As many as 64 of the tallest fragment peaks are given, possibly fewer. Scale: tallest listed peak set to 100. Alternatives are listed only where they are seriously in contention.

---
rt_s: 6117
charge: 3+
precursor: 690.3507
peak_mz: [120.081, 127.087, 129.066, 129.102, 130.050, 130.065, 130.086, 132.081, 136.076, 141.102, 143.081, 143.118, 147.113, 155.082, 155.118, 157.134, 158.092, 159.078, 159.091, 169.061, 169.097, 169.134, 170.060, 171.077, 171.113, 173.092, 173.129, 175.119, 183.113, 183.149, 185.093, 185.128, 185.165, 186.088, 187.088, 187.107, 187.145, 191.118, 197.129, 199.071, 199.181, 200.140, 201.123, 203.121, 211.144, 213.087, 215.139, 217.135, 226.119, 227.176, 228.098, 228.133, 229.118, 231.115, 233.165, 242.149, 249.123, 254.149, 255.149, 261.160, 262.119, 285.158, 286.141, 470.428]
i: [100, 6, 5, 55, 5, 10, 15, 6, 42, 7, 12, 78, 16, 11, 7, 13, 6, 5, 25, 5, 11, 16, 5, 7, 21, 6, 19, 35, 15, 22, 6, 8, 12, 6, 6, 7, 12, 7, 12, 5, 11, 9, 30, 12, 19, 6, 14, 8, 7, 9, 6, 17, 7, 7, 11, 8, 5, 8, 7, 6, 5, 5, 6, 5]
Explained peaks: no assignments
Suggested sequence: unidentified
Measured neutral mass: 2068.030 Da

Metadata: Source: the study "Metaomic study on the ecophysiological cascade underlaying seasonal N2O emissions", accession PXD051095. Long-term metaproteomics, resolved with metagenomes, was combined with ex situ kinetic tests to study the ecophysiology of a nitrous oxide (N2O)-emitting wastewater treatment plant community across seasons. The aim was to find the environmental and operational triggers of nitrification imbalance that lead to N2O emissions. Runs are activated sludge biomass samples collected over time. Sample conditions: organism: wastewater treatment plant microbial community; extract: total protein, tryptic peptides. Digestion protease: trypsin. MS instrument: Q Exactive Plus | fragmentation: HCD.